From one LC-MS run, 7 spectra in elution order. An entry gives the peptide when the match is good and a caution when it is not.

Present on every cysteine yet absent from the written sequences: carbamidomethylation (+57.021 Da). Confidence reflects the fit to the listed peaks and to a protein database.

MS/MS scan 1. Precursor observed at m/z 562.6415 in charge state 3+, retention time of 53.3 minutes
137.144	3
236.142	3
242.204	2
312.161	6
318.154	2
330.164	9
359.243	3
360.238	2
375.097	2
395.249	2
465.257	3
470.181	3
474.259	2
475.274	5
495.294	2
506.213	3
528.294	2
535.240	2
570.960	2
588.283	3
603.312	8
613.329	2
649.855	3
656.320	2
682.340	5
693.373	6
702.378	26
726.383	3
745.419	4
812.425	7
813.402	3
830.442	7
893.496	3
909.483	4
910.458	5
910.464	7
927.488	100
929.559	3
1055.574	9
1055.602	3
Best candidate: TSISELKPQVEDLAR
Probability: 0.99
Next best: none
PTMs: none
Share of listed intensity explained: 71%
Peak assignments:
m/z 330.164: int ISE
m/z 359.243: y3
m/z 474.259: y4
m/z 528.294: y9++
m/z 603.312: y5
m/z 613.329: b6-H2O
m/z 682.340: int PQVEDL
m/z 702.378: y6
m/z 812.425: y7-H2O
m/z 813.402: y7-NH3
m/z 830.442: y7
m/z 909.483: y8-H2O
m/z 910.464: y8-NH3
m/z 927.488: y8
m/z 1055.574: y9

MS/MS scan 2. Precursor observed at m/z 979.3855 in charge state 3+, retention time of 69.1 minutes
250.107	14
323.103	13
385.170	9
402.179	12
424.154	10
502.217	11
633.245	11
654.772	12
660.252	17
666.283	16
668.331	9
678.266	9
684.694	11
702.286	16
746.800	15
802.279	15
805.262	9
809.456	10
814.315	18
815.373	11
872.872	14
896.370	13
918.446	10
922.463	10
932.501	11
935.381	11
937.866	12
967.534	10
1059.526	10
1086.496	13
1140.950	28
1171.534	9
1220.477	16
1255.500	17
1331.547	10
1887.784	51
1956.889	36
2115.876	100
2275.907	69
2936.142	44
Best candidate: EGGWACCPMPEAVCCEDLIHCCPK
Probability: 0.60
Next best: another sequence or form - 0.40
Peak assignments:
m/z 666.283: y10++
m/z 935.381: y15-H2O++
m/z 1171.534: y9
m/z 1331.547: y10
m/z 1887.784: y15
m/z 2115.876: y17
m/z 2275.907: y18
m/z 2936.142: parent

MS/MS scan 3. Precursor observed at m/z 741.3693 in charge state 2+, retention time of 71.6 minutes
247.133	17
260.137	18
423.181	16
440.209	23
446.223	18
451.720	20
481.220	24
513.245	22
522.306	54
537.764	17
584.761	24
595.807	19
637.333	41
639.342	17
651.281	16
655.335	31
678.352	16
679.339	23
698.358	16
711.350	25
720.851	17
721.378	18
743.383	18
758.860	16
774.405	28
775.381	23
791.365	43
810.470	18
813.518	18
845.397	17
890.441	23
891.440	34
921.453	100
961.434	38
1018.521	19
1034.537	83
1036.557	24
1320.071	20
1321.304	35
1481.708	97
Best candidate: SSCILFHDLFSR
Probability: 0.90
Next best: none
PTMs: only the fixed ones
Share of listed intensity explained: 30%
Peak assignments:
m/z 513.245: int LFHD
m/z 522.306: y4
m/z 637.333: y5
m/z 774.405: y6
m/z 845.397: b7
m/z 921.453: y7
m/z 1034.537: y8

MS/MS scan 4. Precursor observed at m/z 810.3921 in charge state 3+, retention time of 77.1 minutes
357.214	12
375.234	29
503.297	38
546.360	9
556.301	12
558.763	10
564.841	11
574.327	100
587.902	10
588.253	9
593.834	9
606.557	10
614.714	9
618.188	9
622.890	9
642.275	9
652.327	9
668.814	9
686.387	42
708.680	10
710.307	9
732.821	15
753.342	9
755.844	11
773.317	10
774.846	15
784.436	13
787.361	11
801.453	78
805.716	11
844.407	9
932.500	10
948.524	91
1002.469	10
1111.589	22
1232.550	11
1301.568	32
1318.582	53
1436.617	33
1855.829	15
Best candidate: DKLTLDSDNDNSYFNLAQSLR
Probability: 0.90
Next best: none
PTMs: none
Share of listed intensity explained: 63%
Peak assignments:
m/z 357.214: b3
m/z 375.234: y3
m/z 503.297: y4
m/z 556.301: y9++
m/z 574.327: y5
m/z 732.821: b13-NH3++
m/z 784.436: y7-NH3
m/z 801.453: y7
m/z 948.524: y8
m/z 1002.469: b9
m/z 1111.589: y9
m/z 1301.568: b12-NH3
m/z 1318.582: b12
m/z 1855.829: b16

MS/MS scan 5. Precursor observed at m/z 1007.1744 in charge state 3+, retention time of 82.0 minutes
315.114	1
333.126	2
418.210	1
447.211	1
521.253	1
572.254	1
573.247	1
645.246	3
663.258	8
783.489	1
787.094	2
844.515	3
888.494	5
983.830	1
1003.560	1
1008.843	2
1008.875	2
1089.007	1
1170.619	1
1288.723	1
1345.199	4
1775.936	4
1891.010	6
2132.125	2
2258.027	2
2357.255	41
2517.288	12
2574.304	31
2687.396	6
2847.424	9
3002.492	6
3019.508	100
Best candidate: ATCLGCPQQIDPYSEDLKVPLSISISK
Probability: 0.90
Next best: none
PTMs: only the fixed ones
Share of listed intensity explained: 88%
Peak assignments:
m/z 315.114: b3-H2O
m/z 333.126: b3
m/z 645.246: b6-H2O
m/z 663.258: b6
m/z 844.515: y8
m/z 888.494: y16++
m/z 1170.619: y21-NH3++
m/z 1891.010: y17
m/z 2132.125: y19
m/z 2357.255: y21
m/z 2517.288: y22
m/z 2574.304: y23
m/z 2687.396: y24
m/z 2847.424: y25
m/z 3019.508: parent

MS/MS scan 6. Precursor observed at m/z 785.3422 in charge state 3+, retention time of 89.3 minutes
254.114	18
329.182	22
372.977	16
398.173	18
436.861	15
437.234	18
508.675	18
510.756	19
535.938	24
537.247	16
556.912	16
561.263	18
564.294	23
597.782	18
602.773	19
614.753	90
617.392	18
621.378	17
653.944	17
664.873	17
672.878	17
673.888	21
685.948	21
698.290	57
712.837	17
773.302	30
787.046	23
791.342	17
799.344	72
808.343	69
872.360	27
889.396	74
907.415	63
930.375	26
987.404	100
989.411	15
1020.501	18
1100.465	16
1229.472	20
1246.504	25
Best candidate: TSYNLNDVLSEMGMTDM[Oxidation]FGGR
Probability: 0.90
Next best: none
PTMs: oxidation on M17
Share of listed intensity explained: 44%
Peak assignments:
m/z 561.263: b5-H2O
m/z 698.290: y6
m/z 799.344: y7
m/z 808.343: b7
m/z 889.396: b8-H2O
m/z 907.415: b8
m/z 930.375: y8
m/z 987.404: y9
m/z 1020.501: b9
m/z 1229.472: y11-H2O

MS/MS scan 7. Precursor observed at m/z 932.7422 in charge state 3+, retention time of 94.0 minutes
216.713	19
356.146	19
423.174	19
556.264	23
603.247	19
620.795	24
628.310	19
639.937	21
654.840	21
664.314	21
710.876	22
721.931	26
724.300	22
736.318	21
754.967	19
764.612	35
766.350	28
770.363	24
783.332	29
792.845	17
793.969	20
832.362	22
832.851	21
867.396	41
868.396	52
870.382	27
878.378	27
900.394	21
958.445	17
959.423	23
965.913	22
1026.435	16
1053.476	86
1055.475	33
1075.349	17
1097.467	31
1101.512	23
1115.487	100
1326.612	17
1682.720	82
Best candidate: CPSLPCEISAPEECLWTDMMIEK
Probability: 0.90
Next best: none
PTMs: only the fixed ones
Share of listed intensity explained: 33%
Peak assignments:
m/z 356.146: int PEE
m/z 766.350: y6
m/z 792.845: y12++
m/z 832.362: y13-H2O++
m/z 832.851: y13-NH3++
m/z 867.396: y7
m/z 1026.435: b9-H2O
m/z 1053.476: y8
m/z 1097.467: b10-H2O
m/z 1115.487: b10

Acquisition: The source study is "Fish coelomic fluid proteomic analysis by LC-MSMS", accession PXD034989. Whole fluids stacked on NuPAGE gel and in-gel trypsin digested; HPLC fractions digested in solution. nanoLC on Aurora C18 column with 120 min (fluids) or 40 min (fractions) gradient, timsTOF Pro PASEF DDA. The digest was prepared with trypsin. These spectra were measured on timsTOF Pro.